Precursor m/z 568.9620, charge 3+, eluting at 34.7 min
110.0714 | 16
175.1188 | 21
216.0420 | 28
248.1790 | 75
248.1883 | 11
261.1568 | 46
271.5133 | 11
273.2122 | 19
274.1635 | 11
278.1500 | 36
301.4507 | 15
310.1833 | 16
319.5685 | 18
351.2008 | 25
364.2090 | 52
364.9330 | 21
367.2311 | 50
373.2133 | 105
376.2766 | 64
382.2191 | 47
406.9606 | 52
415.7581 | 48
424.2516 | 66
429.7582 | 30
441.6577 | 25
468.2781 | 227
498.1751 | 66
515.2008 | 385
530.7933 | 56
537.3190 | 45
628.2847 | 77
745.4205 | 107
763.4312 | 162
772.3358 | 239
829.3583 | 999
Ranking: {"(+229.16)-HTPPTIGGSLPY(+79.97)R": 0.99}
Chemical formula: C71[13C]4H119N19[15N]O23P
Theoretical neutral mass: 1703.8599 Da
Error: +2.5 ppm
Bond coverage: 8 of 12
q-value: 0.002
Taxon: Homo sapiens
Neutral mass: 1703.864 Da
Residues the ladder does not order: P3-T5, G8-S9, P11-Y12
Peak labels: y7 (829.3583), y3 (515.2008), y6 (772.3358), b2 (468.2781), b5 (763.4312), b5-H2O (745.4205), b5-H2O^2 (373.2133), y4 (628.2847), y3-NH3 (498.1751), b1 (367.2311), b5^2 (382.2191), b6-H2O^2 (429.7582), Y(ph) immonium (216.0420), y1 (175.1188), H immonium (110.0714), b3-H2O^2 (274.1635)

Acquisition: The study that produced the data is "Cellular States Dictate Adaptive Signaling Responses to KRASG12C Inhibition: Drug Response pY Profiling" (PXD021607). Sample from Homo sapiens. Conditions of this sample: material: KRAS G12C lung cancer cell lines; genotype: KRAS G12C; extract: phosphotyrosine peptide enrichment (anti-pY-1000 and IMAC). enzyme=trypsin. What were the spectra measured on? Q Exactive.